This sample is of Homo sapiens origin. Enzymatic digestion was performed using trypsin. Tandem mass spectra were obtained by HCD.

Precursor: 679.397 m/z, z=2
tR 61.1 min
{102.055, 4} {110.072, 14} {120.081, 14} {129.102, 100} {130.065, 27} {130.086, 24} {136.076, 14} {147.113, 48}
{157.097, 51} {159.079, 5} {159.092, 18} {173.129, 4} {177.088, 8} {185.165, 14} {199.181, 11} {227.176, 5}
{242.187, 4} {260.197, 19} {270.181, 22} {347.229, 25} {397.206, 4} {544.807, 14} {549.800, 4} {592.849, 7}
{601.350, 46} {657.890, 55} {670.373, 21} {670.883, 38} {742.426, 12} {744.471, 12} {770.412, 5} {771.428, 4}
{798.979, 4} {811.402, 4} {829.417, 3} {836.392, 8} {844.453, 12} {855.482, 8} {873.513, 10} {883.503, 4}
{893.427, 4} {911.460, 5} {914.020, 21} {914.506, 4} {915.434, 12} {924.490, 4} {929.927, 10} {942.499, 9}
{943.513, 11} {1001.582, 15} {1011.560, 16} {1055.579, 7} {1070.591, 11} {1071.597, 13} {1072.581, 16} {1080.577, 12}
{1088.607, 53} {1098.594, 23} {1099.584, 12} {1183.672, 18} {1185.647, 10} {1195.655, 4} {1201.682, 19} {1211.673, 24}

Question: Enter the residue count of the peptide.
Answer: Peptide length = 11 residues.

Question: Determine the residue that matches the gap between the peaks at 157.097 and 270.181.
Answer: Spacing 113.084 -> leucine or isoleucine (L/I), residue mass 113.084.

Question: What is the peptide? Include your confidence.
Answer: [Carbamyl]-ILSQERIQSLK 99%

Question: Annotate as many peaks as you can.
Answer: immonium E at 102.055, a1 at 129.102, y1-NH3 at 130.086, y1 at 147.113, b1 at 157.097, a2 at 242.187, y2 at 260.197, b2 at 270.181, y3 at 347.229, y9++ at 544.807, b9++ at 549.800, y10++ at 601.350, precursor-NH3++ at 670.883, a6 at 742.426, y6 at 744.471, b6 at 770.412, y7 at 873.513, b7 at 883.503, y8 at 1001.582, b8 at 1011.560, y9-H2O at 1070.591, y9-H2O 13C at 1071.597, b9-H2O at 1080.577, y9 at 1088.607, b9 at 1098.594, y10-H2O at 1183.672, y10 at 1201.682, b10 at 1211.673

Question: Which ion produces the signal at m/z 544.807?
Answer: The annotation at m/z 544.807 is y9++, which stands for the last 9 residues (SQERIQSLK), charge 2+.

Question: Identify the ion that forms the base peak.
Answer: The ion a1 accounts for m/z 129.102: the first residue (I), charge 1+, minus CO.